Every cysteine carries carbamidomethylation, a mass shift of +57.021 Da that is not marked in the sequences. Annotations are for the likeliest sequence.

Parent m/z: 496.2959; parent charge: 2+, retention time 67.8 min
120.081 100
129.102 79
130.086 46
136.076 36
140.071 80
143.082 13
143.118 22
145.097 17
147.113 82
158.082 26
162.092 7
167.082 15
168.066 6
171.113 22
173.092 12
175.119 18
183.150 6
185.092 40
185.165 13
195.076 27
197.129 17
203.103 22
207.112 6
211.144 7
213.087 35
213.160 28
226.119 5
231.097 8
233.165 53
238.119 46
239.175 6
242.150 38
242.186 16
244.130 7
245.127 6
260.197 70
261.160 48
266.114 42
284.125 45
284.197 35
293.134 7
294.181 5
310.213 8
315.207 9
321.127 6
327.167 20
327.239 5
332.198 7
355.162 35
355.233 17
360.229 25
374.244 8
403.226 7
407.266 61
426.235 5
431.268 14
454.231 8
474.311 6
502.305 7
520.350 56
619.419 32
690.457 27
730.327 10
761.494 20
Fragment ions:
120.081: immonium F
129.102: y1-H2O
130.086: y1-NH3
143.082: internal AA
143.118: internal AV-CO
145.097: internal TA-CO
147.113: y1
171.113: internal AV
173.092: internal TA
185.165: internal VL-CO
203.103: a2
213.087: b2-H2O
213.160: internal VL
226.119: internal TAA-H2O
231.097: b2
233.165: internal LF-CO
242.150: internal AAV
242.186: y2-H2O
244.130: internal TAA
260.197: y2
261.160: internal LF
284.125: b3-H2O
284.197: internal AVL
310.213: y5²⁺
355.162: b4-H2O
355.233: internal AAVL
360.229: internal VLF
374.244: internal LFL
407.266: y3
431.268: internal AVLF
454.231: b5-H2O
520.350: y4
619.419: y5
690.457: y6
761.494: y7
Possible sequences:
* ETAAVLFLK	confident
Formula: C47H78N10O13
Monoisotopic mass: 990.5750 Da
Error: +2.3 ppm
Bonds covered: 7 of 8
Source protein: Lipoprotein (TDE_2076, Q73KZ1)
Protein positions: 354-362

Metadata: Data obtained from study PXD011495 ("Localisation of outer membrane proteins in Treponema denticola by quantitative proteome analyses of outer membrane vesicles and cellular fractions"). The sample under study is from Treponema denticola ATCC 35405. Protein digestion was performed with trypsin. Mass spectrometer: Q Exactive. Fragmentation method: HCD.